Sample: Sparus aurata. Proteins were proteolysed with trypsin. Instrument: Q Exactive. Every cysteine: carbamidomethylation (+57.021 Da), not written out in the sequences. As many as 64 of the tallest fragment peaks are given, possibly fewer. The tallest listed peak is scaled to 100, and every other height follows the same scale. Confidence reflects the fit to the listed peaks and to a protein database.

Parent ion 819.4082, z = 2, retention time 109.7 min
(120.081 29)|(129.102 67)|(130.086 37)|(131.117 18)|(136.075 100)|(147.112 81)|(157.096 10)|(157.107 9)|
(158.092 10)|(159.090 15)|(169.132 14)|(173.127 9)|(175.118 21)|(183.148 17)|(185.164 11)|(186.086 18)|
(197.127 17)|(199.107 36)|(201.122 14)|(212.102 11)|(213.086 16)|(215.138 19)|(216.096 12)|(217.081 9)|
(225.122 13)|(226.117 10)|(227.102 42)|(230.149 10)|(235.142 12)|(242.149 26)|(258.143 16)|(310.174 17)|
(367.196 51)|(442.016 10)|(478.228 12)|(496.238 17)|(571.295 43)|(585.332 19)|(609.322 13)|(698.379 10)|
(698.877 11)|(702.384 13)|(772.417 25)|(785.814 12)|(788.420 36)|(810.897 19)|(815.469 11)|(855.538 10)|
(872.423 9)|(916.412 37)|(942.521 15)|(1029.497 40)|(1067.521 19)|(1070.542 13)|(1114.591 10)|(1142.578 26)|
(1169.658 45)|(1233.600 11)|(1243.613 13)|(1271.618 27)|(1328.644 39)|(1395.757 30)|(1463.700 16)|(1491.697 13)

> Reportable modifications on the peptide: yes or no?
No, none to report.

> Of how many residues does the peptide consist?
13 residues long.

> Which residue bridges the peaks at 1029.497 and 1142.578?
A gap of 113.081 fits leucine or isoleucine (L/I), residue mass 113.084.

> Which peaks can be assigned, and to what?
129.102,y1-H2O
130.086,y1-NH3
136.075,imm(Y)
147.112,y1
159.090,imm(W)
217.081,int(SE)
310.174,y2
367.196,y3
478.228,y4-H2O
496.238,y4
571.295,b4
609.322,y5
810.897,p-NH3^2
916.412,b7
1029.497,b8
1067.521,y9
1114.591,a9
1142.578,b9
1271.618,b10
1328.644,b11
1463.700,y12-H2O
1491.697,b12

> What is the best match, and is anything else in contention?
1) RIWDSEELLEGYK (very high, 99%)

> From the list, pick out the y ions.
y1, y2, y3, y4, y5 and y9.

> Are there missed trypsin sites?
Number missed: 1, directly after R1.